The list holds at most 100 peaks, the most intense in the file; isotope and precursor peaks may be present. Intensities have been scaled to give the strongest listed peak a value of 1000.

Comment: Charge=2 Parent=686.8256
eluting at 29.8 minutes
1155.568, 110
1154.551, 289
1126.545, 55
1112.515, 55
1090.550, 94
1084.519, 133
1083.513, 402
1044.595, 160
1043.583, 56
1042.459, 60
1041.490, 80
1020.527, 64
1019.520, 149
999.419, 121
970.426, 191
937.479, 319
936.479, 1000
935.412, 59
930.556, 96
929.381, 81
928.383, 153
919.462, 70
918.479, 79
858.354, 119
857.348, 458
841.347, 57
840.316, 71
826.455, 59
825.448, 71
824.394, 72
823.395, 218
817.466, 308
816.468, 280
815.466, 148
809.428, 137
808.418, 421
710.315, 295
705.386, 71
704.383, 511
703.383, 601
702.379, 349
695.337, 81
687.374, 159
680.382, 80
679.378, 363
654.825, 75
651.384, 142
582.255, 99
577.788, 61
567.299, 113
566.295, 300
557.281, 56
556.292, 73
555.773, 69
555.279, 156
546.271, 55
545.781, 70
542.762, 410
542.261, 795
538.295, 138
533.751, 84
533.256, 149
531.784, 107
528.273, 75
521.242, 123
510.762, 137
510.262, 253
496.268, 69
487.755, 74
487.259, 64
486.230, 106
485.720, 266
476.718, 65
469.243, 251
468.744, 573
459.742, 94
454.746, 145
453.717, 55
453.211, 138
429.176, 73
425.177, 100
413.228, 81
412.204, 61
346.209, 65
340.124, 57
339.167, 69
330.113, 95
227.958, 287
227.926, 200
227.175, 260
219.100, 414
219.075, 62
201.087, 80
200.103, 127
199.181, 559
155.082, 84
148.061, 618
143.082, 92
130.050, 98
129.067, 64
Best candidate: LLSDHIEQM(+15.99)AAE
ID confidence: 99%
Modifications: oxidation on M9
Molecular formula: C57H93N15O22S
Calculated monoisotopic mass: 1371.6340 Da
Error: +1.9 ppm
Matched intensity: 50%
Organism: Heterocephalus glaber
Measured neutral mass: 1371.637 Da
Labelled peaks: 148.061 y1, 219.100 y2, 227.175 b2, 566.295 b5, 679.378 b6, 808.418 b7, 936.479 b8, 468.744 b8(2+), 1083.513 b9, 542.261 b9(2+), 1154.551 b10, 130.050 y1-18, 201.087 y2-18, 919.462 b8-17, 459.742 b8-18(2+), 1019.520 b9-64, 533.256 b9-18(2+), 533.751 b9-17(2+), 1090.550 b10-64, 199.181 a2, 538.295 a5, 651.384 a6, 654.825 parent-64(2+), 143.082 int AA, 340.124 int SDH, 453.211 int LSDH, 469.243 b8(2+) iso1, 542.762 b9(2+) iso1, 567.299 b5 iso1, 680.382 b6 iso1, 809.428 b7 iso1, 937.479 b8 iso1, 1020.527 b9-64 iso1, 1084.519 b9 iso1
Likely interfering peptide: GAAQNIIPASTGAAK (2+), giving 129.067 b2, 200.103 b3, 346.209 y4, 702.379 y8, 815.466 y9

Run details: Species listed for the study: Mus musculus and Heterocephalus glaber. For digestion, trypsin was used. Fragment spectra were generated by HCD and measured on Orbitrap Exploris 480.